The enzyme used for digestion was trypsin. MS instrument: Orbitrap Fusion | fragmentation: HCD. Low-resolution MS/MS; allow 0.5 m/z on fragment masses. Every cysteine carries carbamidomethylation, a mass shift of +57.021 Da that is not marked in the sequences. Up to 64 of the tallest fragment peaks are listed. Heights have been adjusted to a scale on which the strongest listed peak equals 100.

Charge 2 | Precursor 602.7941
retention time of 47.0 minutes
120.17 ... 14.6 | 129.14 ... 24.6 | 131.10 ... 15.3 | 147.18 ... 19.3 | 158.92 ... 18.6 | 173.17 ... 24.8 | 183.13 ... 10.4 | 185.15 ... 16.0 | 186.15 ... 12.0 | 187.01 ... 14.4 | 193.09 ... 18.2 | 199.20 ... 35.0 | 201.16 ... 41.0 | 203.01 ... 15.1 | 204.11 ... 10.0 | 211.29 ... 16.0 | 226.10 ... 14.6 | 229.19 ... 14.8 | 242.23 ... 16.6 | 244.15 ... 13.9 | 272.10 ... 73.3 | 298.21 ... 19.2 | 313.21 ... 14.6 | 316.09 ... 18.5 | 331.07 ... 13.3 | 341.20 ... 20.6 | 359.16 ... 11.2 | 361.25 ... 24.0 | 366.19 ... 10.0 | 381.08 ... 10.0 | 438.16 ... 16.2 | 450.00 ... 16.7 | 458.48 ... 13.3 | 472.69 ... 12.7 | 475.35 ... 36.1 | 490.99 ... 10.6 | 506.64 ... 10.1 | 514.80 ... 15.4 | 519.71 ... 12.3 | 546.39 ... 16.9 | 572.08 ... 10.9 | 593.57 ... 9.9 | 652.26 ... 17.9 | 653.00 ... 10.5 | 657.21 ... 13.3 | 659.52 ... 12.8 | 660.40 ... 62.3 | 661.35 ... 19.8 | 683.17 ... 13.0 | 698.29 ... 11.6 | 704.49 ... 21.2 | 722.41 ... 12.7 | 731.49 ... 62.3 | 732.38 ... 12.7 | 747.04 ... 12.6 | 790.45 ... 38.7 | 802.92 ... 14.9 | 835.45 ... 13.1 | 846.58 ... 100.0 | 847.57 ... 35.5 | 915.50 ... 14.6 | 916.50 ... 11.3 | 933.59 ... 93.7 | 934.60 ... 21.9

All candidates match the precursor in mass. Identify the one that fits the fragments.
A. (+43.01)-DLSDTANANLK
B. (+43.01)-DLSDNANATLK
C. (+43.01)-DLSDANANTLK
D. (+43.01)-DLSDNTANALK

Chosen: C ((+43.01)-DLSDANANTLK).

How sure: 0.85
Interpreted peaks:
y8	846.58
y9	933.59
b2	272.10
y6	660.40
y7	731.49
y4	475.35
y8 M+1	847.57
y1-H2O	129.14
y3	361.25
y9 M+1	934.60
b3-H2O	341.20
y6 M+1	661.35
y1	147.18
y5	546.39
y2-H2O	242.23
a1	131.10
y9-H2O	915.50
a2	244.15
y7 M+1	732.38
b3	359.16